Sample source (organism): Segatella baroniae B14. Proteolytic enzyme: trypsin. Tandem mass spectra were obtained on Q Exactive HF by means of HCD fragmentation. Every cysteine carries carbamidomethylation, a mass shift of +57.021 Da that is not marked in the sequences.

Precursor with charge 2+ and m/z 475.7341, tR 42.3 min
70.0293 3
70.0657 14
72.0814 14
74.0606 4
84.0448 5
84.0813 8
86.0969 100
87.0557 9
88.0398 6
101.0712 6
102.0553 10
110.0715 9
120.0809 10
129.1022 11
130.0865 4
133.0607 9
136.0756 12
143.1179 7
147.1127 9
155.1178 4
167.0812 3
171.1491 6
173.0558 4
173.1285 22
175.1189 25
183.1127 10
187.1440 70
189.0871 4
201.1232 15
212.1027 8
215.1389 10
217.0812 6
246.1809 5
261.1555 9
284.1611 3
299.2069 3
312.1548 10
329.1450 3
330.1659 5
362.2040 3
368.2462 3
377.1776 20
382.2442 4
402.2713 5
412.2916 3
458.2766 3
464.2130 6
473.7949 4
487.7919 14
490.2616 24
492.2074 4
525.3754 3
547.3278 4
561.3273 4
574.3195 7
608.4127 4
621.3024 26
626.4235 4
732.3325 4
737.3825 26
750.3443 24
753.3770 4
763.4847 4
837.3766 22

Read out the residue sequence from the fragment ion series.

The precursor is at m/z 475.7341, its charge is 2+, and its neutral mass is 949.454 Da.

y ladder (C-terminus first), start = water + proton (19.018):
y1 175.1189: +156.1011 = R
y3 377.1776: +202.0587 = a gap (could be A + M, or D + S, in either order)
y4 490.2616: +113.0840 = L/I
y5 621.3024: +131.0408 = M
y6 750.3443: +129.0419 = E
y7 837.3766: +87.0323 = S
How far from the last y ion to MH+? 113.08 = L/I

b series, reading in from the N-terminus, initial value a proton (1.007):
b2 201.1232: +200.1159 = a gap (could be L/I + S, or T + V, in either order)
b3 330.1659: +129.0427 = E

These singly charged ions give only part of the sequence: LSEML[202.0587]R. L stands for leucine or isoleucine, which have the same mass.

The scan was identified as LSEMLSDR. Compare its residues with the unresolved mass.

202.0587: SD, 202.059 by calculation
Its calculated mass is 949.454 Da, and the precursor gives 949.454.

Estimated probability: 0.99
Annotation:
mz,ion
84.0448,immonium E-H2O
86.0969,immonium L/I
88.0398,immonium D
102.0553,immonium E
173.1285,a2
175.1189,y1
183.1127,b2-H2O
189.0871,internal-SE-CO
201.1232,b2
217.0812,internal-SE
312.1548,b3-H2O
330.1659,b3
377.1776,y3
490.2616,y4
621.3024,y5
732.3325,y6-H2O
750.3443,y6
837.3766,y7